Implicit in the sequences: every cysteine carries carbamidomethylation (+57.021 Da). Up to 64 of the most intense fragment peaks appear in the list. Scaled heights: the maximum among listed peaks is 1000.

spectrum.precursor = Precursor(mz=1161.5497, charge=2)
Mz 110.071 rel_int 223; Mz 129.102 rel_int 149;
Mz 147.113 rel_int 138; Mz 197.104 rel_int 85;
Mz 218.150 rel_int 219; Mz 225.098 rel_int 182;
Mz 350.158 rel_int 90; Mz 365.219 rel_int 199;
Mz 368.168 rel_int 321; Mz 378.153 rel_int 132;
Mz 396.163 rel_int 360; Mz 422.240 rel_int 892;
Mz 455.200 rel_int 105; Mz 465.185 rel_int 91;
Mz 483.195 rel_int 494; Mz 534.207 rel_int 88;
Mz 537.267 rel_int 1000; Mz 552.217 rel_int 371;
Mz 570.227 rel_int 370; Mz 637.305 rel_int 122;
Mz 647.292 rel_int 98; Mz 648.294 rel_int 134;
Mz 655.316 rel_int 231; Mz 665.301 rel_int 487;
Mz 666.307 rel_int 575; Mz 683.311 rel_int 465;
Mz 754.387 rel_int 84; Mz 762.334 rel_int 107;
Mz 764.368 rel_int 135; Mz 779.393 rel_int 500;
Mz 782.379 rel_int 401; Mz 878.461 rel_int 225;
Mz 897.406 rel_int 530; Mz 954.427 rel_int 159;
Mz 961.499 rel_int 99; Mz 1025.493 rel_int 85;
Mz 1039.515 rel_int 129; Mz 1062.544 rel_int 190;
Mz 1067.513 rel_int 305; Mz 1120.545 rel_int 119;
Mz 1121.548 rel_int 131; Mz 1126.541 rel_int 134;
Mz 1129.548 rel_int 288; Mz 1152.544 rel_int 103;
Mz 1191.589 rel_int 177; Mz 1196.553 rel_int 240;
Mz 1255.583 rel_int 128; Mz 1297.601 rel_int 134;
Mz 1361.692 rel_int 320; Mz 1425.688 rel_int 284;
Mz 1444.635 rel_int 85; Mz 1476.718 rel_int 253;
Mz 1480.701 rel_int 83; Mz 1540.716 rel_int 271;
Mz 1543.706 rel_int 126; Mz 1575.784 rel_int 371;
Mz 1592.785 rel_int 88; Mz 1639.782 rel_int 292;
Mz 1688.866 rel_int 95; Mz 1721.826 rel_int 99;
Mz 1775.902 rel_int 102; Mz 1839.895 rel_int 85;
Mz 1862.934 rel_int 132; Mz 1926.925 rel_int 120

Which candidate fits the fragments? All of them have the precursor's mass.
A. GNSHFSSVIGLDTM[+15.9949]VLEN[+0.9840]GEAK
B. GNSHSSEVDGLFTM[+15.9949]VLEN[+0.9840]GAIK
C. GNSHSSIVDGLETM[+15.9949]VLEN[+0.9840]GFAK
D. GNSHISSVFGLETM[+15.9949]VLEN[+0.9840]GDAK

Final answer: C, GNSHSSIVDGLETM[+15.9949]VLEN[+0.9840]GFAK. Matched b and y ions: 5 for A, 7 for B, 28 for C and 12 for D.

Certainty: 0.99
Interpreted peaks: {"110.071": "immonium H", "129.102": "y_1-18", "147.113": "y_1", "197.104": "int SH-28", "218.150": "y_2", "225.098": "int SH", "365.219": "y_3", "368.168": "a_4", "378.153": "b_4-18", "396.163": "b_4", "422.240": "y_4", "455.200": "a_5", "465.185": "b_5-18", "483.195": "b_5", "537.267": "y_5", "552.217": "b_6-18", "570.227": "b_6", "648.294": "y_6-18", "655.316": "a_7", "665.301": "b_7-18", "666.307": "y_6", "683.311": "b_7", "754.387": "a_8", "764.368": "b_8-18", "779.393": "y_7", "782.379": "b_8", "878.461": "y_8", "897.406": "b_9", "954.427": "b_10", "961.499": "y_9-64", "1025.493": "y_9", "1039.515": "a_11", "1062.544": "y_10-64", "1067.513": "b_11", "1126.541": "y_10", "1129.548": "p-64(2+)", "1152.544": "p-18(2+)", "1191.589": "y_11-64", "1196.553": "b_12", "1255.583": "y_11", "1297.601": "b_13", "1361.692": "y_13-64", "1425.688": "y_13", "1444.635": "b_14", "1476.718": "y_14-64", "1540.716": "y_14", "1543.706": "b_15", "1575.784": "y_15-64", "1592.785": "b_16-64", "1639.782": "y_15", "1688.866": "y_16-64", "1721.826": "b_17-64", "1775.902": "y_17-64", "1839.895": "y_17", "1862.934": "y_18-64", "1926.925": "y_18"}